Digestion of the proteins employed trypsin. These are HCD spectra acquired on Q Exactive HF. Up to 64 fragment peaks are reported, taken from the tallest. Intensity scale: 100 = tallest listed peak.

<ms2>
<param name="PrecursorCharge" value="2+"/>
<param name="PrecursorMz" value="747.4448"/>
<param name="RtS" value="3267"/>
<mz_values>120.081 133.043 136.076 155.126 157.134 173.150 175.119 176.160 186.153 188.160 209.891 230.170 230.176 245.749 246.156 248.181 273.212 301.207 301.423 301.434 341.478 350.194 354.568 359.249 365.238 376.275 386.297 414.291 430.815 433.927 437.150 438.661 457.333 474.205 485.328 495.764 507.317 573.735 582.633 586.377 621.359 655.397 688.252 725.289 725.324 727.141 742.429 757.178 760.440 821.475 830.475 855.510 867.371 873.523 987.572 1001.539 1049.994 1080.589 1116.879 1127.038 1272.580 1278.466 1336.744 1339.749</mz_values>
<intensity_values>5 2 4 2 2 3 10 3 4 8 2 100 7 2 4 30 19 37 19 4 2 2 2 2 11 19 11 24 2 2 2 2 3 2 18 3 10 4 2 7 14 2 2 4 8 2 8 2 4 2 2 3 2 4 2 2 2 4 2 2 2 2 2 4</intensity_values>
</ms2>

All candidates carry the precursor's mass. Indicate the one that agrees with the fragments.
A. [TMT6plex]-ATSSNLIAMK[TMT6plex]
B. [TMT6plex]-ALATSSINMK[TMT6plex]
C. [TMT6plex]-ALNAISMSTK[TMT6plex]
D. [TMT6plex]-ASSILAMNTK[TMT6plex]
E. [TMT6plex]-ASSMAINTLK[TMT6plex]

Result: B, [TMT6plex]-ALATSSINMK[TMT6plex]. Matched b and y fragment ions: 4 for A, 12 for B, 4 for C, 2 for D and 2 for E.

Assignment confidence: very strong, 99%
Peak assignments:
* 230.17 = cleaved tag
* 273.21 = a1
* 301.21 = b1
* 359.25 = y1-NH3
* 376.28 = y1
* 386.30 = a2
* 414.29 = b2
* 457.33 = a3
* 485.33 = b3
* 507.32 = y2
* 586.38 = b4
* 621.36 = y3
* 655.40 = b5-H2O
* 742.43 = b6-H2O
* 760.44 = b6
* 821.48 = y5
* 855.51 = b7-H2O
* 873.52 = b7
* 987.57 = b8
* 1080.59 = y8